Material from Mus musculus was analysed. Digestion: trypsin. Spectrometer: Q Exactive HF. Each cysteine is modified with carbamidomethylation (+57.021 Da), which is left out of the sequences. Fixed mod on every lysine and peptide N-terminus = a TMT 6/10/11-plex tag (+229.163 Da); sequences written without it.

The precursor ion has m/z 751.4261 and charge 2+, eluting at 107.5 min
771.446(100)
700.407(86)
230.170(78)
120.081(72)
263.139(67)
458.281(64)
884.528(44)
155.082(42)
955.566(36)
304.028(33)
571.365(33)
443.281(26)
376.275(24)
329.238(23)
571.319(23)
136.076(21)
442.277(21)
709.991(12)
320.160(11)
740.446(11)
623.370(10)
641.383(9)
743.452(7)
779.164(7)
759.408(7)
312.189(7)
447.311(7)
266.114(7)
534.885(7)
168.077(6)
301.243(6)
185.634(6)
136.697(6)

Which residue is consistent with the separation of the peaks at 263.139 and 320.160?
Gap of 57.021 observed, consistent with residue mass 57.021 for glycine (G).

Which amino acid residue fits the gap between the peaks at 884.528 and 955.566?
gap=71.038; residue=alanine (A); residue mass=71.037

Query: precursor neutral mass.
1500.838 Da, found by subtracting 1.00728 from the m/z and multiplying the difference by 2.

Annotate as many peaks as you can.
120.081 -> immonium F, 155.082 -> internal-GP, 230.170 -> tag ion, 263.139 -> y2, 301.243 -> a1, 320.160 -> y3, 329.238 -> b1, 458.281 -> b2, 571.365 -> b3, 700.407 -> b4, 743.452 -> a5, 771.446 -> b5, 884.528 -> b6, 955.566 -> b7

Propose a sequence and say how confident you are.
VEIEAIAVQGPF (confidence 99%)